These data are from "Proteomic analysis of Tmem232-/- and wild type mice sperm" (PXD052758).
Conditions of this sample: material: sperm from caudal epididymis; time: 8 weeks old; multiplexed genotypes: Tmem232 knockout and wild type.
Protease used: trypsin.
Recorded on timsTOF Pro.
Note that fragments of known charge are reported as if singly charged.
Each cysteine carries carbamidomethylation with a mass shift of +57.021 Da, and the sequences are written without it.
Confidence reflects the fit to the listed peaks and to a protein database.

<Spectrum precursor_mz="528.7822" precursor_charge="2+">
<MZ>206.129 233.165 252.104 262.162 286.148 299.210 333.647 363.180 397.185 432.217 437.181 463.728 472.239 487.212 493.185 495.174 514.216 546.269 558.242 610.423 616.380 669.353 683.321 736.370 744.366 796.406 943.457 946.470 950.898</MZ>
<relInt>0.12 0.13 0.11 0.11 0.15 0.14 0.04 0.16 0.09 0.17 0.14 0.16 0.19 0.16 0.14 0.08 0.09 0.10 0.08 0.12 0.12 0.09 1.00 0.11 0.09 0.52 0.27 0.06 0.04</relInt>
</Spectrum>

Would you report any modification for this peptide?
No.

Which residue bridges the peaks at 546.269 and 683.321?
A gap of 137.052 fits histidine (H), residue mass 137.059.

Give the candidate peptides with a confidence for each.
LFIHNQER
Probability correct: 0.99
Alternatives: none

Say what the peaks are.
233.165 is a2; 286.148 is y2-H2O; 333.647 is y5-NH3++; 432.217 is y3; 463.728 is y7-NH3++; 472.239 is y7++; 546.269 is y4; 683.321 is y5; 736.370 is b6-NH3; 796.406 is y6; 943.457 is y7

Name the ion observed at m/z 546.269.
The signal at m/z 546.269 corresponds to y4, namely the last 4 residues (NQER), charge 1+.

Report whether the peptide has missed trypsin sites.
Missed cleavages: none.

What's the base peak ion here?
Peak at m/z 683.321, assigned y5: the last 5 residues (HNQER), charge 1+.